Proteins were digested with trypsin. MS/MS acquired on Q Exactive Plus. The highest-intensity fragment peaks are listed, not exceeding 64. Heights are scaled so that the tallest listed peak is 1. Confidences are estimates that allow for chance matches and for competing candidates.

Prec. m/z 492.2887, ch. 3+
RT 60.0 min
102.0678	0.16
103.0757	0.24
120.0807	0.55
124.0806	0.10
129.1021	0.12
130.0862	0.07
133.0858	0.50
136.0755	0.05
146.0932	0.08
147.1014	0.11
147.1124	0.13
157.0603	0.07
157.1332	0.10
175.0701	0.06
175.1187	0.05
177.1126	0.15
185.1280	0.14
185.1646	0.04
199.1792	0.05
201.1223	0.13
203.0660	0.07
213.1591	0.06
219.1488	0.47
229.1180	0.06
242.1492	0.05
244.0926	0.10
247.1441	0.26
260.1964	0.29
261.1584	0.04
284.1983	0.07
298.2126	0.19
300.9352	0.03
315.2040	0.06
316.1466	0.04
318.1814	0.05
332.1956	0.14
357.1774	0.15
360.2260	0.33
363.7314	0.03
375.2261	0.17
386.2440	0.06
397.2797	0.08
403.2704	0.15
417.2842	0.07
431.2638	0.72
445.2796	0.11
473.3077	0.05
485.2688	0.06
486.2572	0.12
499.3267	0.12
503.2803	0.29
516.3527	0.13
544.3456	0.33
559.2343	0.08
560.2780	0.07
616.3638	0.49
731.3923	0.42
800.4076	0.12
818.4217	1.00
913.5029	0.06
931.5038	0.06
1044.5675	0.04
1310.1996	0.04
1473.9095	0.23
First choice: FVLALLSDLQDLK
Match probability: 0.99
PTMs: none
Formula: C69H115N15O20
Theoretical neutral mass: 1473.8443 Da
Explained intensity: 73%
Cleavages seen: 11 of 12
Residues the ladder does not order: F1-V2
Fragment ions:
| m/z | ion |
|---|---|
| 120.0807 | imm. F |
| 129.1021 | y1-H2O |
| 130.0862 | y1-NH3 |
| 147.1124 | y1 |
| 157.1332 | int(LA-CO) |
| 175.0701 | int(SD-CO) |
| 185.1280 | int(LA) |
| 185.1646 | int(VL-CO) |
| 201.1223 | int(LS) |
| 203.0660 | int(SD) |
| 213.1591 | int(VL) |
| 219.1488 | a2 |
| 229.1180 | int(DL) |
| 242.1492 | int(LQ) |
| 244.0926 | int(QD) |
| 247.1441 | b2 |
| 260.1964 | y2 |
| 284.1983 | int(VLA) |
| 298.2126 | int(LAL) |
| 316.1466 | int(LSD) |
| 357.1774 | int(DLQ) |
| 360.2260 | b3 |
| 375.2261 | y3 |
| 397.2797 | int(VLAL) |
| 403.2704 | a4 |
| 431.2638 | b4 |
| 485.2688 | y4-H2O |
| 486.2572 | y4-NH3 |
| 503.2803 | y4 |
| 516.3527 | a5 |
| 544.3456 | b5 |
| 616.3638 | y5 |
| 731.3923 | y6 |
| 800.4076 | y7-H2O |
| 818.4217 | y7 |
| 913.5029 | y8-H2O |
| 931.5038 | y8 |